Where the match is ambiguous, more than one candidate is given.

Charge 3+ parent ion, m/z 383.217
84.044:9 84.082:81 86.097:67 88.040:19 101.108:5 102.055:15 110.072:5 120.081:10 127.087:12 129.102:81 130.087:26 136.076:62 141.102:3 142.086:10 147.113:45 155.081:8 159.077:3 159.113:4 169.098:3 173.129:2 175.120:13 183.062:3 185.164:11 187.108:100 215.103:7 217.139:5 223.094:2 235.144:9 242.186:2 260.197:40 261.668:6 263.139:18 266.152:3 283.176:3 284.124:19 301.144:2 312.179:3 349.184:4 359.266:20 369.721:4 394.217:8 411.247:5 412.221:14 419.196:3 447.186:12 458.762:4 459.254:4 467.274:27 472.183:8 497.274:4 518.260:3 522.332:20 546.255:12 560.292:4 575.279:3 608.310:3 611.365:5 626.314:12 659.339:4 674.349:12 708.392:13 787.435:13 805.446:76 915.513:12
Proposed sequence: DVKPGEYVIK
Confidence: 99%
PTMs: none; Elemental formula: C53H86N12O16; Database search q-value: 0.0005; Residues the ladder does not order: D1-V2
Assigned peaks:
187.108	a2
129.102	y1-H2O
84.082	imm. K-NH3
805.446	y7
86.097	imm. L/I
136.076	imm. Y
147.113	y1
260.197	y2
467.274	y8²⁺
130.087	y1-NH3
522.332	y4
359.266	y3
88.040	a1
284.124	internal-PGE
263.139	internal-YV
102.055	imm. E
412.221	internal-KPGE
787.435	y7-H2O
708.392	y6
127.087	internal-PG-CO
546.255	internal-PGEYV
626.314	b6
447.186	internal-PGEY
84.044	imm. E-H2O
235.144	internal-YV-CO
155.081	internal-PG
215.103	b2
261.668	y4²⁺
101.108	imm. K
458.762	y8-NH3²⁺
659.339	internal-PGEYVI
497.274	b5
283.176	internal-KPG
608.310	b6-H2O
242.186	y2-H2O

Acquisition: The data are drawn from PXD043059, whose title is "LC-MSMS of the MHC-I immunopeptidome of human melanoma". Taxon: Homo sapiens. Conditions of this sample: extract: MHC class I immunoprecipitated peptides. The peptides went into the measurement without being digested by a protease. The instrument used was orbitrap.